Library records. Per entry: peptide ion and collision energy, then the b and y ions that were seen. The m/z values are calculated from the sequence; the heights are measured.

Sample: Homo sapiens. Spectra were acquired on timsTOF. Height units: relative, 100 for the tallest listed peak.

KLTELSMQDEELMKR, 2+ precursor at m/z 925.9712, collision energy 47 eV
242.186 91 b2+
343.234 78 b3+
472.277 92 b4+
547.338 74 y4+
585.361 100 b5+
672.393 64 b6+
676.381 68 y5+
803.433 54 b7+
805.424 82 y6+
920.451 70 y7+
1048.509 97 y8+
1179.550 57 y9+
1266.582 51 y10+

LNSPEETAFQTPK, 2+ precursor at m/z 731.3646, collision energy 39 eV
315.166 16 b3+
345.213 70 y3+
473.272 50 y4+
620.340 34 y5+
691.377 32 y6+
771.352 68 b7+
792.425 55 y7+
921.468 29 y8+
1050.510 31 y9+
1147.563 100 y10+
1234.595 53 y11+

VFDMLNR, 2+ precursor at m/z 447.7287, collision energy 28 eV
247.144 13 b2+
289.162 4 y2+
362.171 11 b3+
402.246 11 y3+
533.286 32 y4+
606.296 4 b5+
648.313 100 y5+
795.382 65 y6+

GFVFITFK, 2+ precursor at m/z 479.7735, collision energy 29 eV
205.097 57 b2+
294.181 94 y2+
304.166 25 b3+
395.229 100 y3+
451.234 54 b4+
508.313 64 y4+
564.318 37 b5+
655.381 88 y5+
754.450 51 y6+

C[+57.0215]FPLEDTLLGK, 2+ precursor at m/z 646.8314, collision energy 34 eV
308.106 62 b2+
531.350 55 y5+
646.377 47 y6+
775.420 100 y7+
985.556 72 y9+